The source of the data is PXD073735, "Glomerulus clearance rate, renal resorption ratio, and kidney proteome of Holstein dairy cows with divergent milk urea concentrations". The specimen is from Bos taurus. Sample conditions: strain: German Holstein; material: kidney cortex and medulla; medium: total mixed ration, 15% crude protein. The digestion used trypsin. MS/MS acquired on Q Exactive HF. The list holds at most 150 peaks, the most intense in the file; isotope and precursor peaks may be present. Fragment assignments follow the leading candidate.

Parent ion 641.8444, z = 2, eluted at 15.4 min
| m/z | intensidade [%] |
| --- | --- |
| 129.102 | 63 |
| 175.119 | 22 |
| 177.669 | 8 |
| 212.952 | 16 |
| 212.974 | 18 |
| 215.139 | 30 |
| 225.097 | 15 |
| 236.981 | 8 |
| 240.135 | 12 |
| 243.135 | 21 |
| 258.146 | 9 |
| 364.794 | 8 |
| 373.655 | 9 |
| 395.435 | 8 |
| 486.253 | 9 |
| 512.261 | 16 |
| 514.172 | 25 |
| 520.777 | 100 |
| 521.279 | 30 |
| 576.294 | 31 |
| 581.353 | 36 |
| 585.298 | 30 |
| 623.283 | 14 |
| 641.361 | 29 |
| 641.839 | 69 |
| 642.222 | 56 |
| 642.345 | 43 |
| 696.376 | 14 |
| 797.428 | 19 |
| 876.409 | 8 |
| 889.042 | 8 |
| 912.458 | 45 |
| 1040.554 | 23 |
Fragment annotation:
175.119	y1
215.139	a2
240.135	int EK-H2O
243.135	b2
258.146	int EK
486.253	b4
512.261	y9-NH3(2+)
520.777	y9(2+)
521.279	y9(2+) M+1
576.294	y10-H2O(2+)
581.353	y5
585.298	y10(2+)
641.839	p(2+)
642.345	p(2+) M+1
696.376	y6
797.428	y7
912.458	y8
1040.554	y9
Putative IDs:
1. IEKDTDGHLVR (confidence 90%)
Modified residues: none
Monoisotopic mass: 1281.6677 Da
Precursor mass error: +5.1 ppm
Bond coverage: 7 of 10
Species: Bos taurus
Residues the ladder does not order: G7-V10